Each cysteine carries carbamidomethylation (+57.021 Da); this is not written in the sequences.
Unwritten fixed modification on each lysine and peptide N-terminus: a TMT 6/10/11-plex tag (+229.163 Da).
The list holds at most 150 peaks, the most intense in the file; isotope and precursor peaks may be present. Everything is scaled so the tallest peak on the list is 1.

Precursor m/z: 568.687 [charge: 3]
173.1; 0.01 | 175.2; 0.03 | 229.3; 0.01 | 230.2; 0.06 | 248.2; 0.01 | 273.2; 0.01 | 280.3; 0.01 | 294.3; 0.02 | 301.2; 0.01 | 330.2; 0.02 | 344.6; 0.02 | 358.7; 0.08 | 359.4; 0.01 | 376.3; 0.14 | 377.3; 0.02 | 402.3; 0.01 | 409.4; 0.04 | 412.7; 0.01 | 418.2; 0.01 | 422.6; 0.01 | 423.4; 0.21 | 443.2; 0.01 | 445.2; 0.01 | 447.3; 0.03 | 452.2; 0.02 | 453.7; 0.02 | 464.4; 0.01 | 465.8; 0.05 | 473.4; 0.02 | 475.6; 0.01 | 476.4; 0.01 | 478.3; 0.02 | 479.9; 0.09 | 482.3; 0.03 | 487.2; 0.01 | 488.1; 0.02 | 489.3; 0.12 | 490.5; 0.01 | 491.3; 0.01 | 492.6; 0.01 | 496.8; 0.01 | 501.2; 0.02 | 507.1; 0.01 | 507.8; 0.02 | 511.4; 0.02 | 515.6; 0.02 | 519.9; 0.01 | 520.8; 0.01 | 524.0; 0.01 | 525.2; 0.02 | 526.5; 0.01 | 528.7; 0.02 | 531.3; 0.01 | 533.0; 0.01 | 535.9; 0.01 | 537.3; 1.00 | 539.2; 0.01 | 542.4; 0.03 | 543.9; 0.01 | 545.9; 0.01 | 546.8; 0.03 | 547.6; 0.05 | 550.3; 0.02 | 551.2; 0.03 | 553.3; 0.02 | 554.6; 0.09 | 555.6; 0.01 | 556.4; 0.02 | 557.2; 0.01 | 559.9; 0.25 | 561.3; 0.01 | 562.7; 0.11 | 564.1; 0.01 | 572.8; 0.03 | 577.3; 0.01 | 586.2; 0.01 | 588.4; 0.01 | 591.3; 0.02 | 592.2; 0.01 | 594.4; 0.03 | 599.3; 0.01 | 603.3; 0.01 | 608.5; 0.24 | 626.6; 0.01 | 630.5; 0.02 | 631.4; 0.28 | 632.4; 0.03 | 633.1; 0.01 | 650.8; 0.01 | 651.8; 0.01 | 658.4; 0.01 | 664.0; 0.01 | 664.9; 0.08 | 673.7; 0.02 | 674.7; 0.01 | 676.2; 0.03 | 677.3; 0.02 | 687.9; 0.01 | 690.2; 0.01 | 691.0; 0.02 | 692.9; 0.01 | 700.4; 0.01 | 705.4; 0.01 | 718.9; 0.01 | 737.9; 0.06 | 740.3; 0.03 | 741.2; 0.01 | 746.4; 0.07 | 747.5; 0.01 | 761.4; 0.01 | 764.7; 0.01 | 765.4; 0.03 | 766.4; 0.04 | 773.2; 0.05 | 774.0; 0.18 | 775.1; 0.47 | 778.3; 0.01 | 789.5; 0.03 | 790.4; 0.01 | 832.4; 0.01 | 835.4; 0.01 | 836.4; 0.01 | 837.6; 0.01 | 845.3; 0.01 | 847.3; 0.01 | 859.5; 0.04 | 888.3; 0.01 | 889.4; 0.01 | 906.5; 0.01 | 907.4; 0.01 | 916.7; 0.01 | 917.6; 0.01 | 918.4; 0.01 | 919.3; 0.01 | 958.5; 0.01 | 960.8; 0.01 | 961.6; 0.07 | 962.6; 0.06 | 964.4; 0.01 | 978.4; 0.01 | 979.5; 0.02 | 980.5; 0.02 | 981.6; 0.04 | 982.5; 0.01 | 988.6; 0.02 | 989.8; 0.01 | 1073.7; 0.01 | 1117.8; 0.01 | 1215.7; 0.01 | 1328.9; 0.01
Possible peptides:
1) KEEIN[Deamidated]AAIK | confident
Mods: deamidation on N5
Molecular formula: C68[13C]12H137N14[15N]3O22
Calculated mass: 1703.0438 Da
Share of listed intensity explained: 46%
Bond coverage: 7 of 8
Residues the ladder does not order: K1-E2
Annotation:
358.7: b2++
376.3: y1
377.3: y1 iso1
423.4: b3++
479.9: b4++
489.3: y2
537.3: b5++
542.4: y3-H2O
550.3: y8-H2O++
562.7: precursor-H2O+++
572.8: b6++
608.5: b7++
631.4: y4
632.4: y4 iso1
664.9: b8++
746.4: y5
747.5: y5 iso1
859.5: y6

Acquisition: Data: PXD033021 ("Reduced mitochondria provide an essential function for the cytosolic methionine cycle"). The sample was sourced from Paratrimastix pyriformis. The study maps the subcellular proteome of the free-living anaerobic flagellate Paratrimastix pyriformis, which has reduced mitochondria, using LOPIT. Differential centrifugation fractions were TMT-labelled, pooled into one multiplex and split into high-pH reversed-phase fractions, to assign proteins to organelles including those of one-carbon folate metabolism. Proteins were subjected to digestion with trypsin. How were the spectra acquired? On Orbitrap Fusion, using CID. MS2 resolution: low (0.5 m/z tolerance).